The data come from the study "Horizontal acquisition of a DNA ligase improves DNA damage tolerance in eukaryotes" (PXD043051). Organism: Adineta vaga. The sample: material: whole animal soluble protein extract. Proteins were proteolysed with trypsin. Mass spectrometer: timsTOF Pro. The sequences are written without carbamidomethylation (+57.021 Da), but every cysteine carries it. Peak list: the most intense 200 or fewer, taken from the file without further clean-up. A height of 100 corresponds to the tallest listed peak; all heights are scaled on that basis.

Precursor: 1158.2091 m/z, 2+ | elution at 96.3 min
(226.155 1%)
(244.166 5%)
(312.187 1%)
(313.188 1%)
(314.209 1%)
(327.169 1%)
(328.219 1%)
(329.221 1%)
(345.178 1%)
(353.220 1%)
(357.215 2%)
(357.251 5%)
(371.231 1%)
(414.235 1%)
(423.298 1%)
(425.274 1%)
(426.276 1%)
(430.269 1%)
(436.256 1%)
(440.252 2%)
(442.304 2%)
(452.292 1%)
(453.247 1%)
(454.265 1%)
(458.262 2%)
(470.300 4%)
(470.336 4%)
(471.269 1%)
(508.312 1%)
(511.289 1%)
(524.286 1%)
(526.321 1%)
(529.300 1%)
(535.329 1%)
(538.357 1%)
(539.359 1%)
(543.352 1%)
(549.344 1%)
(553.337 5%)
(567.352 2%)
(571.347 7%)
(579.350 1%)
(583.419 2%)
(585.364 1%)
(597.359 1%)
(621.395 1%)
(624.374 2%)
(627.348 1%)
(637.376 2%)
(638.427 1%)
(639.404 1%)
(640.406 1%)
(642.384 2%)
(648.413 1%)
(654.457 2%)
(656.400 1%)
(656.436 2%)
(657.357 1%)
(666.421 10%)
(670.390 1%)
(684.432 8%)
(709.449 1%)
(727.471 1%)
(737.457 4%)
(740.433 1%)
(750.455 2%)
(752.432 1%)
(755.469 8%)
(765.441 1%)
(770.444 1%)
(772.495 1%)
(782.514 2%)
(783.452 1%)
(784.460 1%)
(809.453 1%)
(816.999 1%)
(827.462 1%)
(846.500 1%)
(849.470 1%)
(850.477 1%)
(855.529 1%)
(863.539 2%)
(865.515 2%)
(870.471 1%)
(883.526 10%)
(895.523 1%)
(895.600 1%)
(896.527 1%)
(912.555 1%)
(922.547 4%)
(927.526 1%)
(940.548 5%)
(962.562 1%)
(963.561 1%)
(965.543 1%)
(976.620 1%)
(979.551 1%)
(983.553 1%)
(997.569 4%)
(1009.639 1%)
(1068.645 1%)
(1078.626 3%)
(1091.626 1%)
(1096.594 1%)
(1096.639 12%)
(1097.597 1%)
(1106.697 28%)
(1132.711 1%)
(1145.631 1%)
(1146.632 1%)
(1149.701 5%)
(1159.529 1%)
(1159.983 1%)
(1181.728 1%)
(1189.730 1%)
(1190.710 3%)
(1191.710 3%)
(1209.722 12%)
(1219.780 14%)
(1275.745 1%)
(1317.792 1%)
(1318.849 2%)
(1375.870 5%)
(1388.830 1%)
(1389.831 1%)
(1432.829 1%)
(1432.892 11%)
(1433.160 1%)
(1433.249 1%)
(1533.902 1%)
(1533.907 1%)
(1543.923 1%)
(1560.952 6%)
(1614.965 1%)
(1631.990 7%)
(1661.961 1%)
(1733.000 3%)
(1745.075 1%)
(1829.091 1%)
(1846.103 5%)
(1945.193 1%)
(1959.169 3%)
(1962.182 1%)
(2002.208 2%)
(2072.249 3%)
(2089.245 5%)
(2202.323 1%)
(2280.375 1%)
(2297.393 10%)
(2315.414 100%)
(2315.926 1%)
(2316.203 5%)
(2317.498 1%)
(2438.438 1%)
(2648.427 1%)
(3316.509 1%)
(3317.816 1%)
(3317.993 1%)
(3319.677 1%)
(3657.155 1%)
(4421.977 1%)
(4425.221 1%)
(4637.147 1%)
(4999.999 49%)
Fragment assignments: 226.155 y2-H2O+; 244.166 y2+; 313.188 int. IAQ; 314.209 b3+; 345.178 int. SGVT; 353.220 b4-H2O+; 357.215 int. LSGV; 357.251 y3+; 371.231 b4+; 414.235 int. TIAQ; 442.304 a5+; 452.292 b5-H2O+; 453.247 int. PNIQ; 470.300 b5+; 470.336 y4+; 524.286 int. PNIQA; 543.352 a6+; 553.337 b6-H2O+; 571.347 b6+; 583.419 y5+; 654.457 y6+; 656.436 a7+; 666.421 b7-H2O+; 684.432 b7+; 727.471 a8+; 737.457 b8-H2O+; 755.469 b8+; 782.514 y7+; 855.529 a9+; 865.515 b9-H2O+; 883.526 b9+; 895.600 y8+; 912.555 a10+; 940.548 b10+; 979.551 b11-H2O+; 997.569 b11+; 1009.639 y9+; 1068.645 a12+; 1078.626 b12-H2O+; 1096.639 b12+; 1106.697 y10+; 1149.701 parent-NH3++; 1181.728 a13+; 1209.722 b13+; 1219.780 y11+; 1318.849 y12+; 1375.870 y13+; 1432.892 y14+; 1533.902 b16+; 1543.923 y15-NH3+; 1560.952 y15+; 1614.965 y16-NH3+; 1631.990 y16+; 1661.961 b17+; 1733.000 b18+; 1745.075 y17+; 1945.193 y19+; 1959.169 b20+; 2002.208 y20+; 2072.249 b21+; 2089.245 y21+; 2202.323 y22+; 2315.414 parent+
Shortlist:
1) LLSGVTIAQGGVLPNIQAILLPK | 99%
PTMs: none | Monoisotopic mass: 2314.3988 Da | Mass error: +2.1 ppm | Share of listed intensity explained: 68% | Cleavages seen: 21 of 22 | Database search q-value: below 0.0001 | Neutral mass: 2314.404 Da